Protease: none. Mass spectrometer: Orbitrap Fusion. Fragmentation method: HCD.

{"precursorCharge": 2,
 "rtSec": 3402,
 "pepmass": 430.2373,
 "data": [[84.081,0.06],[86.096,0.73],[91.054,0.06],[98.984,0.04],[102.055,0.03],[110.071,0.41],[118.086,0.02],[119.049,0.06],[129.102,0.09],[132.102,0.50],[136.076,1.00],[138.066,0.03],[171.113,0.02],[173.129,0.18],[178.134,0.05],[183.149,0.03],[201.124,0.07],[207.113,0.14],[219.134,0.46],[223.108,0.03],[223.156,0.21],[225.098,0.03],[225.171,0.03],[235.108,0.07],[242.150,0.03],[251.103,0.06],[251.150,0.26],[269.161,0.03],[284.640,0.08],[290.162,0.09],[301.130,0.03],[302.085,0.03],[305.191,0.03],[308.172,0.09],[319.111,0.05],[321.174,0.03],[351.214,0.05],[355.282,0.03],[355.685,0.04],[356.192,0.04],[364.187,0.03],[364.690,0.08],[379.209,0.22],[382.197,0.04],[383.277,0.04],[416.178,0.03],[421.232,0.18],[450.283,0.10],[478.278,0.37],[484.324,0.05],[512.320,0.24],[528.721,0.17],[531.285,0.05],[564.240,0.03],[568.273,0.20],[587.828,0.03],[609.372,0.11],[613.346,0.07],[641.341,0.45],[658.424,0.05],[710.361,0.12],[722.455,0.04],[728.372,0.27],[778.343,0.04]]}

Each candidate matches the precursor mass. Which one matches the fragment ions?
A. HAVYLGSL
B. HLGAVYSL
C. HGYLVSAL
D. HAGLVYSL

Option B. Matching b and y ions: 7 for A, 11 for B, 3 for C and 9 for D.

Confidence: 0.99
Peak annotations:
| m/z | ion |
|---|---|
| 136.076 | immonium Y |
| 86.096 | immonium L/I |
| 132.102 | y(1) |
| 219.134 | y(2) |
| 641.341 | b(6) |
| 110.071 | immonium H |
| 478.278 | b(5) |
| 728.372 | b(7) |
| 251.150 | b(2) |
| 379.209 | b(4) |
| 223.156 | a(2) |
| 421.232 | precursor-H2O^2+ |
| 710.361 | b(7)-H2O |
| 450.283 | a(5) |
| 290.162 | b(3)-H2O |
| 308.172 | b(3) |
| 364.690 | b(7)^2+ |
| 613.346 | a(6) |
| 201.124 | y(2)-H2O |
| 251.103 | YS internal |
| 351.214 | a(4) |
| 355.685 | b(7)-H2O^2+ |
| 382.197 | y(3) |
| 223.108 | YS-CO internal |
| 364.187 | y(3)-H2O |
| 242.150 | LGA internal |
| 321.174 | b(6)^2+ |
| 171.113 | LG internal |